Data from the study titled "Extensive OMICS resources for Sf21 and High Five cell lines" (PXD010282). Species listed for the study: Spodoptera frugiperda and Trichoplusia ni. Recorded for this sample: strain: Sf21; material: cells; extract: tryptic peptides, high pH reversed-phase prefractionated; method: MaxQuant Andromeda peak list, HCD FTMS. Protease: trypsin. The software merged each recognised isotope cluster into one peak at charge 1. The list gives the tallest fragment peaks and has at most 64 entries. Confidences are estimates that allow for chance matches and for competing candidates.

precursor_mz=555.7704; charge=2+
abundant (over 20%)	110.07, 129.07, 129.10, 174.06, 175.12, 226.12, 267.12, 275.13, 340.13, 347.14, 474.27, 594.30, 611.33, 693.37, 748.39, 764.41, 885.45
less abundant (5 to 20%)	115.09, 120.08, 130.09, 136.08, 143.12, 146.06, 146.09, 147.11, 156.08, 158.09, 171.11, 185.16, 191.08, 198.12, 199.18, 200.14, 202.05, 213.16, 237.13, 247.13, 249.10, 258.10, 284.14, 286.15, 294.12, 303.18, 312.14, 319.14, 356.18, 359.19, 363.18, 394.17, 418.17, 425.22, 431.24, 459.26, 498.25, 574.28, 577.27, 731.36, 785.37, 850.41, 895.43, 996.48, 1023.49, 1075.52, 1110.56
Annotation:
129.07 b2
136.08 imm Y
158.09 y1-NH3
175.12 y1
286.15 y2-NH3
303.18 y2
319.14 a3
347.14 b3
418.17 b4
431.24 y3
577.27 y4-NH3
594.30 y4
693.37 y5
764.41 y6
Sequence: AGW[+31.9898]AVYQQR
Match probability: 90%
Elemental formula: C49H71N15O15
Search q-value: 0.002
Neutral mass: 1109.526 Da
Residues whose order the peaks leave open: A1-G2